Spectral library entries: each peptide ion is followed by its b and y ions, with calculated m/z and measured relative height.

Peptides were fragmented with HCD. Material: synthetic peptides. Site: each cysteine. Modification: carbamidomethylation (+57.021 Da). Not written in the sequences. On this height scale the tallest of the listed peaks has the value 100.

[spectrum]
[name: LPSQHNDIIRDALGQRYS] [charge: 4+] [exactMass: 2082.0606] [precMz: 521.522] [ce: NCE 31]
106.050: 1 = y1
211.144: 2 = b2
269.113: 1 = y2
282.150: 1 = b5++
298.176: 1 = b3
305.651: 1 = y5++
339.172: 1 = b6++
362.193: 1 = y6++
396.685: 2 = b7++
425.214: 1 = y3
426.235: 1 = b4
454.237: 1 = b12+++
533.275: 1 = y9++
553.273: 8 = y4
553.285: 8 = y14+++
553.625: 5 = b15+++
563.294: 1 = b5
589.817: 7 = y10++
595.971: 2 = y15+++
605.659: 1 = b16+++
610.294: 6 = y5
624.982: 31 = y16+++
645.333: 2 = b11++
646.359: 9 = y11++
657.333: 100 = y17+++
680.852: 2 = b12++
703.873: 5 = y12++
723.378: 1 = y6
760.894: 9 = y13++
792.363: 1 = b7
794.416: 1 = y7
829.424: 10 = y14++
829.934: 8 = b15++
893.453: 2 = y15++
909.442: 1 = y8
936.969: 4 = y16++

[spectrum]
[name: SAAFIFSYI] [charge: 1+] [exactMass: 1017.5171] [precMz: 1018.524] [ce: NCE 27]
159.076: 4 = b2
230.114: 37 = b3
295.165: 18 = y2
377.182: 100 = b4
382.197: 7 = y3
490.266: 49 = b5
529.266: 12 = y4
637.334: 20 = b6
724.366: 11 = b7
887.430: 4 = b8

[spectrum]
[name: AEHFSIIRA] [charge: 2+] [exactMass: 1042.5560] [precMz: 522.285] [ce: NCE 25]
201.087: 5 = b2
246.156: 2 = y2
338.146: 27 = b3
359.240: 3 = y3
422.245: 100 = y7++
472.324: 3 = y4
477.761: 10 = b8++
485.214: 9 = b4
486.767: 13 = y8++
559.356: 29 = y5
572.246: 3 = b5
685.330: 1 = b6
706.425: 40 = y6
798.414: 2 = b7
843.484: 9 = y7

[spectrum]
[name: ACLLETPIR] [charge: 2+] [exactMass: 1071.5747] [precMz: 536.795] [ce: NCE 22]
175.119: 4 = y1
232.075: 92 = b2
288.203: 1 = y2
345.159: 64 = b3
385.256: 18 = y3
421.261: 4 = y7++
458.243: 21 = b4
486.303: 38 = y4
501.276: 21 = y8++
587.286: 12 = b5
615.346: 73 = y5
688.333: 5 = b6
728.430: 84 = y6
841.514: 100 = y7
898.470: 2 = b8

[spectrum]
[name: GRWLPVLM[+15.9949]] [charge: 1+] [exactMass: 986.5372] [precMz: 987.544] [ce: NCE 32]
166.053: 31 = y1
214.130: 25 = b2
279.137: 14 = y2
400.209: 22 = b3
475.258: 63 = y4
513.293: 56 = b4
709.414: 16 = b6
822.498: 100 = b7

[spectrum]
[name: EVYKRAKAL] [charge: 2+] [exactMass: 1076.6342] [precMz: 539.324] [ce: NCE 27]
132.102: 14 = y1
203.139: 16 = y2
229.118: 40 = b2
425.269: 75 = y7++
438.259: 71 = b7++
473.777: 85 = b8++
474.803: 38 = y8++
558.372: 20 = y5
686.467: 35 = y6
849.531: 100 = y7
875.510: 24 = b7

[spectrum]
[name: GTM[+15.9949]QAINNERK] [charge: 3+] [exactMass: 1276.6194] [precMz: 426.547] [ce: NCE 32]
147.113: 34 = y1
152.111: 4 = y2++
159.076: 27 = b2
273.653: 7 = y4++
303.214: 23 = y2
306.112: 7 = b3
330.675: 24 = y5++
387.217: 23 = y6++
422.735: 23 = y7++
432.257: 15 = y3
486.765: 21 = y8++
505.208: 5 = b5
546.299: 40 = y4
560.282: 28 = y9++
660.342: 100 = y5
773.426: 48 = y6
844.464: 45 = y7